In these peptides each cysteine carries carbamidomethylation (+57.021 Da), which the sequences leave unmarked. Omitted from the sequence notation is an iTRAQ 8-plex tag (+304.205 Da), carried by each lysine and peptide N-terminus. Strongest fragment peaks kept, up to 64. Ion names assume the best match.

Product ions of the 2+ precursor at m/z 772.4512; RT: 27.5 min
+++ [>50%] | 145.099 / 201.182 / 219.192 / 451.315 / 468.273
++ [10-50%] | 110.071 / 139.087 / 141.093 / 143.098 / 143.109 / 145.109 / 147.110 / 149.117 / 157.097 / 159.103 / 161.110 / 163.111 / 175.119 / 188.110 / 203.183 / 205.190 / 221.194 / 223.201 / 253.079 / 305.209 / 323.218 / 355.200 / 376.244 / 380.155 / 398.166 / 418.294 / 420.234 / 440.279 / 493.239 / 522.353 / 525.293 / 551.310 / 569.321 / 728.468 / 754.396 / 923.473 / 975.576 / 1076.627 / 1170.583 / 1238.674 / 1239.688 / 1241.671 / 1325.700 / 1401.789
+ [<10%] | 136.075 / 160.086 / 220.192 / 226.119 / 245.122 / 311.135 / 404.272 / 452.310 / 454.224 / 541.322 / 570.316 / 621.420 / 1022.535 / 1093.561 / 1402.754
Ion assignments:
451.315 y(1)
522.353 y(2)
621.420 y(3)
975.576 y(6)
1076.627 y(7)
468.273 b(1)
569.321 b(2)
923.473 b(5)
1022.535 b(6)
551.310 b(2)-H2O
440.279 a(1)
541.322 a(2)
454.224 internal PQEV
136.075 imm Y
305.209 intact tag
Match: YTPQEVAK, probability 98%
Formula: C56[13C]14H114N16[15N]2O20; Cleavages seen: 5 of 7; Observed mass: 1542.888 Da

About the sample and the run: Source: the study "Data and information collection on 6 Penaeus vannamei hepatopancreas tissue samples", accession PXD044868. This one is from Penaeus vannamei. Protein cleavage by trypsin. The mass spectrometer used for acquisition was Q Exactive HF.